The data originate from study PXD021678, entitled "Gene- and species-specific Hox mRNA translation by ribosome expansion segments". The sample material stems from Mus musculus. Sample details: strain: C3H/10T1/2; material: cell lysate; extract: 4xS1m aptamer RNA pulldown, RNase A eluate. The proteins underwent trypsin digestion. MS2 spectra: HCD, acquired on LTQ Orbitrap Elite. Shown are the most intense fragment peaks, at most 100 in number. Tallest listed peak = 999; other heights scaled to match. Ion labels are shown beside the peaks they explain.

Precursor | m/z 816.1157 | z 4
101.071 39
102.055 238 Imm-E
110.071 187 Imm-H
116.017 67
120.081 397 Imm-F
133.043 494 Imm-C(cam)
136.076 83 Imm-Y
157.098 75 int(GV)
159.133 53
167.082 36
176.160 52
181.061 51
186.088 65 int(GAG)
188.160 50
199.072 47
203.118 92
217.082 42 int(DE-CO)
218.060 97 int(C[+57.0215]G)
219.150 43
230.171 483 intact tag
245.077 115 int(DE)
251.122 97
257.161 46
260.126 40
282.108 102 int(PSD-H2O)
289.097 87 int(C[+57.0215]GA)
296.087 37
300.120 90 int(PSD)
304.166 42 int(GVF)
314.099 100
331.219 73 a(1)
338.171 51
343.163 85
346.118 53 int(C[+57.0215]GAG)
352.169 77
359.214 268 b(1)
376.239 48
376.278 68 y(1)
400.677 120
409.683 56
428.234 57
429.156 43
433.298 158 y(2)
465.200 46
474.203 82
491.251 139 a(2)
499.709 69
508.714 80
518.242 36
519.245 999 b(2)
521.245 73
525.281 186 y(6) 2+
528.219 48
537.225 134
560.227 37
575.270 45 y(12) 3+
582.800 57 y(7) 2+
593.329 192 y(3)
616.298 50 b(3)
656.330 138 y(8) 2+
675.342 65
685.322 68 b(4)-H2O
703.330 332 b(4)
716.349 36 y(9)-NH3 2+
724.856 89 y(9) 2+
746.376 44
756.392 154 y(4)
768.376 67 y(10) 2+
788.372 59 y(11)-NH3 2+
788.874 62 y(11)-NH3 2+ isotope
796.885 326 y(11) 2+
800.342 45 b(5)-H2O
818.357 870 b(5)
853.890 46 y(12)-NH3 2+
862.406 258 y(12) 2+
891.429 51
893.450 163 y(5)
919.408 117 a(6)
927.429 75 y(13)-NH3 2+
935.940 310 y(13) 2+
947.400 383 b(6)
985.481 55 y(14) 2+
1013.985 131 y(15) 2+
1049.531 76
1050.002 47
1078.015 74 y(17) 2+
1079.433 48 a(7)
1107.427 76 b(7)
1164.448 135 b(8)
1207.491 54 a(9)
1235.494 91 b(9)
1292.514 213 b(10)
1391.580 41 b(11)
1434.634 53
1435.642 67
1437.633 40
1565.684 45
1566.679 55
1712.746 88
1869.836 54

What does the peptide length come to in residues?
Residues: 24.

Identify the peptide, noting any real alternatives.
  [+229.1629]-EC[+57.0215]PSDEC[+57.0215]GAGVFMGSHFDRHYC[+57.0215]GK[+229.1629] (confident, 99%)

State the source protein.
Ubiquitin-ribosomal protein eS31 fusion protein (Rps27a, P62983), residues 120 to 143.

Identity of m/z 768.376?
Identity of m/z 768.376: y(10) 2+ - the last 10 residues (SHFDRHYCGK), charge 2+.

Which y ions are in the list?
y1, y2, y3, y4, y5, y6, y7, y8, y9, y10, y11, y12, y13, y14, y15 and y17.